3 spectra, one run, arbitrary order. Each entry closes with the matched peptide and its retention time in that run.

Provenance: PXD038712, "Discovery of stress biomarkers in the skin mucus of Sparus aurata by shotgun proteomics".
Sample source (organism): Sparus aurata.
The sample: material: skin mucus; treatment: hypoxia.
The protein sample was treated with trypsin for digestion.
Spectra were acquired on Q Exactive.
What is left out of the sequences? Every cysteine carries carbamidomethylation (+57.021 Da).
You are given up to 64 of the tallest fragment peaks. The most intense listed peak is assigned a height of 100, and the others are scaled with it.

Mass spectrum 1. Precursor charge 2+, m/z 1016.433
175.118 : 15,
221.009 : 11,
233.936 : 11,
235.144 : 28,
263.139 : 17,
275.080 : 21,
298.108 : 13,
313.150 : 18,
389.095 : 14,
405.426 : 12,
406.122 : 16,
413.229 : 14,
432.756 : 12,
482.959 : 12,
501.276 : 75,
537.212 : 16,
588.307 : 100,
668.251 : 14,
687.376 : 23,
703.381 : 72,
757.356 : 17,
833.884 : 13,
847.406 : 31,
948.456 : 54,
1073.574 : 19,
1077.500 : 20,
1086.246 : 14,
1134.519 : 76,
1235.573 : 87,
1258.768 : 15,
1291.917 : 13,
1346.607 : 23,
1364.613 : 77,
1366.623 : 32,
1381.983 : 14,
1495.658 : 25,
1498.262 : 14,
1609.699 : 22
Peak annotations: y1 +R (175.118) | y4 +PTQ (501.276) | y5 +S (588.307) | y6 +V (687.376) | y7 +C (847.406) | y8 +T (948.456) | y9 +E (1077.500) | y10 +G (1134.519) | y11 +T (1235.573) | y12 +E (1364.613) | y13 +M (1495.658) | y14 +N (1609.699) | b2 +VY (263.139) | b4 +CN (537.212) | b5 +M (668.251) | y12-H2O (1346.607) | a2 (235.144) | internal-CN (275.080) | internal-CNM (406.122)
Peptide call: VYCNMETGETCVSPTQR
Match probability: 0.99
Other contenders: none
Eluted at 44.7 min

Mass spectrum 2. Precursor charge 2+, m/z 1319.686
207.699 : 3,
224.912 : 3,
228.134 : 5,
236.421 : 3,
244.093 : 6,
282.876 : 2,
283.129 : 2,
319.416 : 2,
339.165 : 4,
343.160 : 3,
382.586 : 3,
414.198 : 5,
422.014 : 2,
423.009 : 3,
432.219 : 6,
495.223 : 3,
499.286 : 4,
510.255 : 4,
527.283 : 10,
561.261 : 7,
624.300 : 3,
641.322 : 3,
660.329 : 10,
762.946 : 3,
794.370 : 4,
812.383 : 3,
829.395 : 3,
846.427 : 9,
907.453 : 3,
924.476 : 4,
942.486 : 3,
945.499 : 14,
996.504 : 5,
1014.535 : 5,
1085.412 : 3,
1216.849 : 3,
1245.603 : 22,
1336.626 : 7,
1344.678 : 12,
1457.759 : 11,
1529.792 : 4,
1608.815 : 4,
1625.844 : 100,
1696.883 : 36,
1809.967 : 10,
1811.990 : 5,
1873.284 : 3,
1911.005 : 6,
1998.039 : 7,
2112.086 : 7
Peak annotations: y3 +QER (432.219) | y4 +E (561.261) | y5 +V (660.329) | y7 +SV (846.427) | y8 +V (945.499) | y11 +GQD (1245.603) | y12 +V (1344.678) | y13 +L (1457.759) | y15 +PA (1625.844) | y16 +A (1696.883) | y17 +I (1809.967) | y18 +T (1911.005) | y19 +S (1998.039) | y20 +N (2112.086) | b4 (414.198) | b5 +I (527.283) | b6 +N (641.322) | b8 +ST (829.395) | b9 +I (942.486) | y15-NH3 (1608.815) | b5-NH3 (510.255) | b6-NH3 (624.300) | b8-NH3 (812.383) | b9-H2O (924.476) | b10-NH3 (996.504) | a5 (499.286) | internal-NI (228.134) | internal-EN (244.093) | internal-VEN (343.160)
Peptide call: AVENINSTIAPALVGQDVSVVEQER
Match probability: 0.99
Other contenders: none
Eluted at 115.8 min

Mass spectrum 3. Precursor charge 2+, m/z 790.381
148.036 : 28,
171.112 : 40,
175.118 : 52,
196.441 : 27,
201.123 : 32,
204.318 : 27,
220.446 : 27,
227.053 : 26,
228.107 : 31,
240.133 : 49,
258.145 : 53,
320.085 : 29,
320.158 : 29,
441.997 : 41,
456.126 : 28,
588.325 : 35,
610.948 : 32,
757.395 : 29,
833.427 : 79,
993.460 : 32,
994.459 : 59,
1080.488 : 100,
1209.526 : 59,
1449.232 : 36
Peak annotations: y1 +R (175.118) | y4 +YLH (588.325) | y7 +SSA (833.427) | y8 +C (993.460) | y9 +S (1080.488) | y10 +E (1209.526) | b2 +LG (171.112) | b3 +S (258.145) | b3-H2O (240.133) | internal-SL (201.123)
Peptide call: LGSLESCSSAYLHR
Match probability: 0.99
Other contenders: none
Eluted at 52.3 min